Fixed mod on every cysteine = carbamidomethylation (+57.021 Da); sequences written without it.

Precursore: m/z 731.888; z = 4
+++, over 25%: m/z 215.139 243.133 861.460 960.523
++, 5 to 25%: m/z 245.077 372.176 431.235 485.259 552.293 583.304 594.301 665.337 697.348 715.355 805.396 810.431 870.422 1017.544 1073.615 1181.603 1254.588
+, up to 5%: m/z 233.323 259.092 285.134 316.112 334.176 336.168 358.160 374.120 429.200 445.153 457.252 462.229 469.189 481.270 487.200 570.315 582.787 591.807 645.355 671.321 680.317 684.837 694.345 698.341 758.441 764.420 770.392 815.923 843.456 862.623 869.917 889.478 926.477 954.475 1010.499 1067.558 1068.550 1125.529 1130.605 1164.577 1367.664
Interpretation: IEEIPKDELNIAEDELLVPVAHFYK
Confidence: confident
PTMs: none | Monoisotopic mass: 2923.5219 Da | Bonds covered: 16 of 24 | Precursor neutral mass: 2923.523 Da
Peak labels:
- 215.139: a2
- 243.133: b2
- 245.077: int. DE
- 259.092: int. EE
- 285.134: int. HF
- 316.112: int. AED
- 358.160: int. DEL
- 372.176: b3
- 374.120: int. EDE
- 429.200: int. IAED
- 431.235: y7^2
- 445.153: int. AEDE
- 457.252: y3
- 485.259: b4
- 487.200: int. EDEL
- 552.293: int. PVAHF
- 582.787: b10-NH3^2
- 583.304: int. PKDEL
- 594.301: y4
- 665.337: y5
- 697.348: int. PKDELN
- 715.355: int. PVAHFY
- 764.420: y6
- 805.396: b14^2
- 815.923: y14^2
- 861.460: y7
- 869.917: b15^2
- 870.422: b15^2 iso1
- 926.477: b16^2
- 954.475: b8
- 960.523: y8
- 1067.558: b9
- 1073.615: y9
- 1130.605: b20^2
- 1164.577: b10-NH3
- 1181.603: b10

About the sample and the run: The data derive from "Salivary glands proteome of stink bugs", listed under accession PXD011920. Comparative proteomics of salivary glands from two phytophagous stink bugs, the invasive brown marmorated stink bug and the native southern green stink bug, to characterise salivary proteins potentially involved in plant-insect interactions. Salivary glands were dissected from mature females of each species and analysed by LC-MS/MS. Salivary glands of four mature females per species dissected, sonicated in extraction buffer, centrifuged; reduced, alkylated, 2D Clean-Up Kit, in-solution trypsin digestion; nanoLC-ESI Q Exactive Plus, positive mode. The sample: material: salivary glands (mature females); extract: soluble protein, trypsin digest. Protein cleavage by trypsin. The data come from Q Exactive Plus.